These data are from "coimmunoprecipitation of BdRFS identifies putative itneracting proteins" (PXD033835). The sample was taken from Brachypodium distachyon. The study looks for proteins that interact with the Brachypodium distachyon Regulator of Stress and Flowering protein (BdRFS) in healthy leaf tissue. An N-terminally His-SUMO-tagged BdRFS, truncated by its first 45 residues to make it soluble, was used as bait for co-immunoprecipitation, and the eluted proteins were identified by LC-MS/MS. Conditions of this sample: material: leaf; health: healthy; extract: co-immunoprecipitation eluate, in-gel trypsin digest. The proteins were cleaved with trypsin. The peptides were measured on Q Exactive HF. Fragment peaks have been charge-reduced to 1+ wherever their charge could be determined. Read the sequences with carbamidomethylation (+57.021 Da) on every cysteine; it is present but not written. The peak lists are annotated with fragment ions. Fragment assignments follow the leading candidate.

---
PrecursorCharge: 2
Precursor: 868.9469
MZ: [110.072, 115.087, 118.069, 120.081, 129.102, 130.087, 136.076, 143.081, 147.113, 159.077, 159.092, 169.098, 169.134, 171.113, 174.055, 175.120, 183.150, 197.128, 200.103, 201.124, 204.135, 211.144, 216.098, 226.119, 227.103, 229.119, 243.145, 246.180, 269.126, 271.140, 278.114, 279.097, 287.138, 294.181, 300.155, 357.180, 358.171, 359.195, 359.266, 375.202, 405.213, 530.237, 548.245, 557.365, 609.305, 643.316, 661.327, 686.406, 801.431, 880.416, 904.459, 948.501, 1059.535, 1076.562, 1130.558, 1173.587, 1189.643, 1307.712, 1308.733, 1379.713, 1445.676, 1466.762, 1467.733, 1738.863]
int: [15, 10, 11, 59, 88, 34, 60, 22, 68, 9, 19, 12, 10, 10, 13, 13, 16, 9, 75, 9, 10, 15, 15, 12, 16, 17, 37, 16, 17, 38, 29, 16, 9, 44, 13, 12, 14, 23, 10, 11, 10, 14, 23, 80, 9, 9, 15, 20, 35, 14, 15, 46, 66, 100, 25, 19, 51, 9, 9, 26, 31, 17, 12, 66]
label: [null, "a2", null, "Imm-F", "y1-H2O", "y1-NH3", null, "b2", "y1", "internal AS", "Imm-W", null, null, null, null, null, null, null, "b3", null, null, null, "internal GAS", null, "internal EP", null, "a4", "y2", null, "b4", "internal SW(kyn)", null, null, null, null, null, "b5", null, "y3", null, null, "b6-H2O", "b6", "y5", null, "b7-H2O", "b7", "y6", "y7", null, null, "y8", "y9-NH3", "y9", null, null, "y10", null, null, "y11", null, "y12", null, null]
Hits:
* AAGASW(kyn)IQFDEPTLVK - 0.90
Molecular formula: C79H121N19O25; Theoretical neutral mass: 1735.8781 Da; Explained intensity: 64%; Cleavages seen: 13 of 15; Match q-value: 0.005; Residues whose order the peaks leave open: P12-T13